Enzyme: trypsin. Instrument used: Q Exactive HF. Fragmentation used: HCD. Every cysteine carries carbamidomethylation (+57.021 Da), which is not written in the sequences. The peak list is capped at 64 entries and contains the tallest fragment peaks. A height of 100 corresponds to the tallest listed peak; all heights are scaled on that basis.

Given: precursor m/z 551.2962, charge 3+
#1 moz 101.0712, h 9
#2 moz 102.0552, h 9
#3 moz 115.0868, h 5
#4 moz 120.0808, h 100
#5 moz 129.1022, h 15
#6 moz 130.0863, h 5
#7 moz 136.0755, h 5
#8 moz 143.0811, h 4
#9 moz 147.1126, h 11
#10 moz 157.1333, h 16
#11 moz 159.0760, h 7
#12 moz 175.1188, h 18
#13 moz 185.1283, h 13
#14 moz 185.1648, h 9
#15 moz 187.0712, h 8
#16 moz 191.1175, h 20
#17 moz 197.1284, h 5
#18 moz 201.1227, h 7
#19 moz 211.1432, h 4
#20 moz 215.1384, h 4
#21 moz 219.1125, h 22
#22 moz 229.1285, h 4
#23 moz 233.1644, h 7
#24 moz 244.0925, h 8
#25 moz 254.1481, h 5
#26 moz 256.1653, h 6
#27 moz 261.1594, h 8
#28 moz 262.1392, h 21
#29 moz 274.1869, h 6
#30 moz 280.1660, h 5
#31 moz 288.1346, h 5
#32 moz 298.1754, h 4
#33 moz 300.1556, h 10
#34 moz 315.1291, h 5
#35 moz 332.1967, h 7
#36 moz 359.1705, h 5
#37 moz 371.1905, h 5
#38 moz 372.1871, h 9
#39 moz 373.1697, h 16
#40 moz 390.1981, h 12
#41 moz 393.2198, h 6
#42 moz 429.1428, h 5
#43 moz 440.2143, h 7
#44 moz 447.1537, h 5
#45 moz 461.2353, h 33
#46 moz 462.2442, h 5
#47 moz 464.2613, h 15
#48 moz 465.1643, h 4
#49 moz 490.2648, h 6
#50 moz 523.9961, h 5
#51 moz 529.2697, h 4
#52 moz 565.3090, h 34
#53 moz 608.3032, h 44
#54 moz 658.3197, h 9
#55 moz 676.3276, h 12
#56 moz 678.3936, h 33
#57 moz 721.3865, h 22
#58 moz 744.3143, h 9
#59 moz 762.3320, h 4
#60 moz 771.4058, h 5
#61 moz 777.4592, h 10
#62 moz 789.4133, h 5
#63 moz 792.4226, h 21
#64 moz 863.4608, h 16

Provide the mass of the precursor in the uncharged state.
With 1.00728 as the proton mass, (m/z − 1.00728) × 3 = 1650.867 Da.

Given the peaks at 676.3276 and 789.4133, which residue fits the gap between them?
The residue mass of leucine or isoleucine (L/I) is 113.0841, which matches the gap of 113.0857.

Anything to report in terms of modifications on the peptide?
None.

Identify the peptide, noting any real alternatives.
FASALGEIAALFAQDK 0.90

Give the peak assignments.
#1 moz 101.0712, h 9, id imm Q
#2 moz 102.0552, h 9, id imm E
#3 moz 115.0868, h 5, id AA-CO internal
#4 moz 120.0808, h 100, id imm F
#5 moz 129.1022, h 15, id y1-H2O
#6 moz 130.0863, h 5, id y1-NH3
#7 moz 136.0755, h 5, id n/a
#8 moz 143.0811, h 4, id AA internal
#9 moz 147.1126, h 11, id y1
#10 moz 157.1333, h 16, id AL-CO internal
#11 moz 159.0760, h 7, id AS internal
#12 moz 175.1188, h 18, id n/a
#13 moz 185.1283, h 13, id AL internal
#14 moz 185.1648, h 9, id n/a
#15 moz 187.0712, h 8, id GE internal
#16 moz 191.1175, h 20, id a2
#17 moz 197.1284, h 5, id n/a
#18 moz 201.1227, h 7, id n/a
#19 moz 211.1432, h 4, id n/a
#20 moz 215.1384, h 4, id n/a
#21 moz 219.1125, h 22, id b2
#22 moz 229.1285, h 4, id n/a
#23 moz 233.1644, h 7, id LF-CO internal
#24 moz 244.0925, h 8, id QD internal
#25 moz 254.1481, h 5, id n/a
#26 moz 256.1653, h 6, id IAA internal
#27 moz 261.1594, h 8, id LF internal
#28 moz 262.1392, h 21, id y2
#29 moz 274.1869, h 6, id n/a
#30 moz 280.1660, h 5, id n/a
#31 moz 288.1346, h 5, id b3-H2O
#32 moz 298.1754, h 4, id n/a
#33 moz 300.1556, h 10, id LGE internal
#34 moz 315.1291, h 5, id AQD internal
#35 moz 332.1967, h 7, id ALF internal
#36 moz 359.1705, h 5, id b4-H2O
#37 moz 371.1905, h 5, id ALGE internal
#38 moz 372.1871, h 9, id y3-H2O
#39 moz 373.1697, h 16, id y3-NH3
#40 moz 390.1981, h 12, id y3
#41 moz 393.2198, h 6, id n/a
#42 moz 429.1428, h 5, id n/a
#43 moz 440.2143, h 7, id n/a
#44 moz 447.1537, h 5, id n/a
#45 moz 461.2353, h 33, id y4
#46 moz 462.2442, h 5, id n/a
#47 moz 464.2613, h 15, id n/a
#48 moz 465.1643, h 4, id n/a
#49 moz 490.2648, h 6, id b5
#50 moz 523.9961, h 5, id n/a
#51 moz 529.2697, h 4, id n/a
#52 moz 565.3090, h 34, id n/a
#53 moz 608.3032, h 44, id y5
#54 moz 658.3197, h 9, id b7-H2O
#55 moz 676.3276, h 12, id b7
#56 moz 678.3936, h 33, id n/a
#57 moz 721.3865, h 22, id y6
#58 moz 744.3143, h 9, id n/a
#59 moz 762.3320, h 4, id n/a
#60 moz 771.4058, h 5, id b8-H2O
#61 moz 777.4592, h 10, id n/a
#62 moz 789.4133, h 5, id b8
#63 moz 792.4226, h 21, id y7
#64 moz 863.4608, h 16, id y8

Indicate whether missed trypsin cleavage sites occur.
None were missed.